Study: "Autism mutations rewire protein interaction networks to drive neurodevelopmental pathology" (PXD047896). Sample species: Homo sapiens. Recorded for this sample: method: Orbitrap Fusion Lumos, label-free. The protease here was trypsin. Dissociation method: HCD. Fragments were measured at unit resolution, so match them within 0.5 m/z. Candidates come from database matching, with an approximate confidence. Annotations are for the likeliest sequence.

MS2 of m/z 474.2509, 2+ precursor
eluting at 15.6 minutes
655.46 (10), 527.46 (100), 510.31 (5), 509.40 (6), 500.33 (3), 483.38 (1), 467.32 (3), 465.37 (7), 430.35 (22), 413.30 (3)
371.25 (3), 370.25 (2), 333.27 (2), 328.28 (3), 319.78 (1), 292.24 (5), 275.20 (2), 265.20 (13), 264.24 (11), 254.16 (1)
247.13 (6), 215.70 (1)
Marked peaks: 264.24 -> y5++ | 265.20 -> a2 | 275.20 -> b2-H2O | 333.27 -> y3 | 413.30 -> y4-NH3 | 430.35 -> y4 | 465.37 -> p-H2O++ | 500.33 -> b4-H2O | 509.40 -> y5-H2O | 527.46 -> y5 | 655.46 -> y6
Assignment: EYKPPGTR (confidence 0.99)
Molecular formula: C42H66N12O13
Mass error: +0.0 ppm
Bond coverage: 4 of 7
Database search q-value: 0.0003
Protein match: Dual specificity tyrosine-phosphorylation-regulated kinase 1A (DYRK1A, Q13627)
Residues: 414-421
Species: Homo sapiens
Precursor neutral mass: 946.487 Da